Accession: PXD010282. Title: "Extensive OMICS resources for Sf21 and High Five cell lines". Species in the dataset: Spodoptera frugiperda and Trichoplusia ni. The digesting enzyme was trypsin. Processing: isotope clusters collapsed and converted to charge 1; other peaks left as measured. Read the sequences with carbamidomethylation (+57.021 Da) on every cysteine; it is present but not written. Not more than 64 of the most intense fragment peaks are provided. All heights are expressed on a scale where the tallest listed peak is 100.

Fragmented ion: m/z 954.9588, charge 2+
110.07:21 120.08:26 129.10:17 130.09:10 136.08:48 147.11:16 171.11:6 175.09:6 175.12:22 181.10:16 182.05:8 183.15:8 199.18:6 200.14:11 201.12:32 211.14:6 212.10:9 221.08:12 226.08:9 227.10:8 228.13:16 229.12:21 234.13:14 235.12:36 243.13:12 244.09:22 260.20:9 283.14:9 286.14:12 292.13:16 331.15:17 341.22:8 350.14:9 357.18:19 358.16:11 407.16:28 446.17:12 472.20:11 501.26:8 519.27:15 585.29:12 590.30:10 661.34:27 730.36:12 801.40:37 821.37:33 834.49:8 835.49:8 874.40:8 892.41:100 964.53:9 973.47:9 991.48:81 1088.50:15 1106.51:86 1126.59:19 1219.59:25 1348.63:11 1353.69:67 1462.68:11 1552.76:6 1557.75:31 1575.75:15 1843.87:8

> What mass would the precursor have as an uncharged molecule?
1907.903 Da, found by subtracting 1.00728 from the m/z and multiplying the difference by 2.

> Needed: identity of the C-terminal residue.
Aspartate (D)

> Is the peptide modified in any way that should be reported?
No, none to report.

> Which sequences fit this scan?
HPNAVAACAVDLENLISD
Match confidence: secure, 99%

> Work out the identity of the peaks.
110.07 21 Imm-H
120.08 26 ?
129.10 17 ?
130.09 10 ?
136.08 48 ?
147.11 16 ?
171.11 6 int. AV
175.09 6 ?
175.12 22 ?
181.10 16 ?
182.05 8 ?
183.15 8 ?
199.18 6 ?
200.14 11 int. NL-CO
201.12 32 int. IS
211.14 6 ?
212.10 9 int. PN
221.08 12 y2
226.08 9 int. EN-H2O
227.10 8 ?
228.13 16 int. NL
229.12 21 int. DL
234.13 14 ?
235.12 36 b2
243.13 12 int. LE
244.09 22 int. EN
260.20 9 ?
283.14 9 int. PNA
286.14 12 int. AVD
292.13 16 ?
331.15 17 b3-H2O
341.22 8 int. NLI
350.14 9 ?
357.18 19 int. LEN
358.16 11 int. DLE
407.16 28 ?
446.17 12 int. CAVD
472.20 11 int. DLEN
501.26 8 b5-H2O
519.27 15 b5
585.29 12 ?
590.30 10 b6
661.34 27 b7
730.36 12 ?
801.40 37 ?
821.37 33 b8
834.49 8 ?
835.49 8 ?
874.40 8 b9-H2O
892.41 100 b9
964.53 9 ?
973.47 9 b10-H2O
991.48 81 b10
1088.50 15 b11-H2O
1106.51 86 b11
1126.59 19 ?
1219.59 25 b12
1348.63 11 b13
1353.69 67 ?
1462.68 11 b14
1552.76 6 ?
1557.75 31 b15-H2O
1575.75 15 b15
1843.87 8 ?

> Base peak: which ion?
m/z 892.41 = b9; the first 9 residues (HPNAVAACA), charge 1+.

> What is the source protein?
Coatomer subunit gamma (SFRICE_023703, A0A2H1VY70, Spodoptera frugiperda), residues 312 to 329 (not unique: other genes encoding it, 1).